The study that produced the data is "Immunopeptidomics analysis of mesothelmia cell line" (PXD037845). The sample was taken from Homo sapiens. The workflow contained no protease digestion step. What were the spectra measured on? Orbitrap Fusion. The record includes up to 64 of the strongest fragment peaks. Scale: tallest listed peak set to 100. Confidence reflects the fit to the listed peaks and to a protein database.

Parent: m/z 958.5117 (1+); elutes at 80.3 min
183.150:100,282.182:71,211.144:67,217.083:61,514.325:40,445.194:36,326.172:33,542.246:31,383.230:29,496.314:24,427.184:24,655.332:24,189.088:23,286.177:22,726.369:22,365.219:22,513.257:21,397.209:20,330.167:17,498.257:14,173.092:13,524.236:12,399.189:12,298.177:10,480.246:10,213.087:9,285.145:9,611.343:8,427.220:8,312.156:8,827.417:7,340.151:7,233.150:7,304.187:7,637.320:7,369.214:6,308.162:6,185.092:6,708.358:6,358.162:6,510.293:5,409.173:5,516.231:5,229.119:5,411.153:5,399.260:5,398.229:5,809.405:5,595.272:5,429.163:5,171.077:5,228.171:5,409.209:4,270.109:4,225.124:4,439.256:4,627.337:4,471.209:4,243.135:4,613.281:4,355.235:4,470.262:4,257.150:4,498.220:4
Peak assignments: 233.150 y2 +TI; 304.187 y3 +A; 514.325 y5 +PI; 217.083 b2 +SE; 330.167 b3 +L; 445.194 b4 +D; 542.246 b5 +P; 655.332 b6 +I; 726.369 b7 +A; 827.417 b8 +T; 286.177 y3-H2O; 399.260 y4-H2O; 496.314 y5-H2O; 611.343 y6-H2O; 427.184 b4-H2O; 524.236 b5-H2O; 637.320 b6-H2O; 708.358 b7-H2O; 809.405 b8-H2O; 189.088 a2; 627.337 a6; 282.182 int(PIA); 326.172 int(LDP); 340.151 int(ELD-H2O); 358.162 int(ELD); 383.230 int(PIAT); 397.209 int(DPIA); 439.256 int(LDPI)
Putative peptide: SELDPIATI
Chance of being right: 0.99
Modified residues: none
Molecular formula: C42H71N9O16
Theoretical neutral mass: 957.5019 Da
Precursor mass error: +2.7 ppm
Bond coverage: 7 of 8
Protein's organism: Homo sapiens
Neutral mass: 957.504 Da